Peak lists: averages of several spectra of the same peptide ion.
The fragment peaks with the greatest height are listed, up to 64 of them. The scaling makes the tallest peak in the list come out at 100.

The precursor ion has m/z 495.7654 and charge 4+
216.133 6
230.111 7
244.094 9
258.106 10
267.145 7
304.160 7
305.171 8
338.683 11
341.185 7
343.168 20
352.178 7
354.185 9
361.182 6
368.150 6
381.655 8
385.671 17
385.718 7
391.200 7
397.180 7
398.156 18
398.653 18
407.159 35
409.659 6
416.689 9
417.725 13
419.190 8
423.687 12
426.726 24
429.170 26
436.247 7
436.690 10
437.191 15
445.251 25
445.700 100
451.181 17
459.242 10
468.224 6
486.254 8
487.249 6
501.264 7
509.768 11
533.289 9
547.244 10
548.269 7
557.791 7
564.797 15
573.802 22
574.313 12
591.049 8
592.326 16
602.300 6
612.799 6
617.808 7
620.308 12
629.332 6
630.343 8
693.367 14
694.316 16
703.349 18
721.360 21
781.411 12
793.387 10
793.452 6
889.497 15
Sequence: TFRAGSTLQEPSLSKETK (strong, 90%)
Modified residues: none
Formula: C85H142N24O30
Intensity explained: 29%
Cleavages seen: 7 of 17
Stretches of unproven order: T1-G5, P11-L13, S14-K18
Matched peaks: 267.145: b5²⁺ | 352.178: b7-H2O²⁺ | 361.182: b7²⁺ | 417.725: b8²⁺ | 436.247: y8-H2O²⁺ | 445.251: y8²⁺ | 501.264: y9-NH3²⁺ | 509.768: y9²⁺ | 564.797: y10-H2O²⁺ | 573.802: y10²⁺ | 574.313: y5-H2O | 592.326: y5 | 602.300: b6-H2O | 620.308: b6 | 630.343: y11²⁺ | 693.367: a7 | 703.349: b7-H2O | 721.360: b7 | 889.497: y8

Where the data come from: The biological material was derived from Zea mays. These are CID spectra.